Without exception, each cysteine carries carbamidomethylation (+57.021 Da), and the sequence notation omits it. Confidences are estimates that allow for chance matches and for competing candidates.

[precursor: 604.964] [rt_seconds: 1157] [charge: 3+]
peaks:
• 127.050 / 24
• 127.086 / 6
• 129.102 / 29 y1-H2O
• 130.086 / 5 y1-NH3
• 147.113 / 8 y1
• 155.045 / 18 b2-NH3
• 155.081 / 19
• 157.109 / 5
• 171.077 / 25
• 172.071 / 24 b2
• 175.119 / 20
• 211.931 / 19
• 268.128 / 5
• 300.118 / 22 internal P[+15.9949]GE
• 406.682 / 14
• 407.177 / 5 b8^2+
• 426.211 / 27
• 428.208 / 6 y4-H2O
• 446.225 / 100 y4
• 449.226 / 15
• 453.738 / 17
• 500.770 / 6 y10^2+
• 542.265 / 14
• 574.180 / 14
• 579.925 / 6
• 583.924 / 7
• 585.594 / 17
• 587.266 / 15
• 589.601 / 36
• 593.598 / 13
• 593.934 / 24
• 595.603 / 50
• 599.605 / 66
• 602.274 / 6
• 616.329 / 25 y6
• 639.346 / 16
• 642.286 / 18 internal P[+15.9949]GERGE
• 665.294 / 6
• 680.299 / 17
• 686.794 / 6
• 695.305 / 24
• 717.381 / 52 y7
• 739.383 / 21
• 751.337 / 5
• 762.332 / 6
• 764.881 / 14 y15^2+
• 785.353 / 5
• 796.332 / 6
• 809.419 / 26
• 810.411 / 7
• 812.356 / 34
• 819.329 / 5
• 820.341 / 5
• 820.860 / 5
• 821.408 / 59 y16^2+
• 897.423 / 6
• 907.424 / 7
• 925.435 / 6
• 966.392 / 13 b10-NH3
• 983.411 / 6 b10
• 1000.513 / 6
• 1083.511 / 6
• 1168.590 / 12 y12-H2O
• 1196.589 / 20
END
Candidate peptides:
  GNP[+15.9949]GERGEP[+15.9949]GITGLP[+15.9949]GEK - 40%
Neutral mass: 1811.870 Da

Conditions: Sample from Homo sapiens. Recorded for this sample: material: aortic valve leaflet; extract: 4 M guanidine hydrochloride extract (core matrisome), deglycosylated. The peptides result from digestion with trypsin. The fragmentation method was HCD, and the measurements were made on Q Exactive HF.